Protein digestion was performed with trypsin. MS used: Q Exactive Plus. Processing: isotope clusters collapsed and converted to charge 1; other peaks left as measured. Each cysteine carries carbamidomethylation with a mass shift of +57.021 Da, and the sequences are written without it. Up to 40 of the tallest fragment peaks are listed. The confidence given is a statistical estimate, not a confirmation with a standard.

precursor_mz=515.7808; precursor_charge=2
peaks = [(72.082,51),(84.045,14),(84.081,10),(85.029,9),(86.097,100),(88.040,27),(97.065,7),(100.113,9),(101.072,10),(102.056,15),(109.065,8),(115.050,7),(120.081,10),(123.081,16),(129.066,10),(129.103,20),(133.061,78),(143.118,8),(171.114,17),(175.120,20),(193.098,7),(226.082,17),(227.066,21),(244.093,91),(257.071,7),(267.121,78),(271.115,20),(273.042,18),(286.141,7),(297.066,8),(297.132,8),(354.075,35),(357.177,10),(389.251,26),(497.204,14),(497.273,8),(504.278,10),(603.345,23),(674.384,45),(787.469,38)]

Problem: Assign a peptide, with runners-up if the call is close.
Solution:
- DQLAVDTIR: 0.99

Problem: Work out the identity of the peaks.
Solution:
  72.082 V immonium
  84.045 Q-NH3 immonium
  86.097 L/I immonium
  88.040 a1
  101.072 Q immonium
  143.118 AV-CO internal
  171.114 AV internal
  175.120 y1
  226.082 b2-H2O
  227.066 b2-NH3
  244.093 b2
  286.141 AVD internal
  357.177 b3
  389.251 y3
  504.278 y4
  603.345 y5
  674.384 y6
  787.469 y7

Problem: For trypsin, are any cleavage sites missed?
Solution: None were missed.

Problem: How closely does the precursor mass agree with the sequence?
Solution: That is an error of +1.5 ppm, since the calculated m/z is 515.7800.

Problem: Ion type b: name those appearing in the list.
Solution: b2 and b3.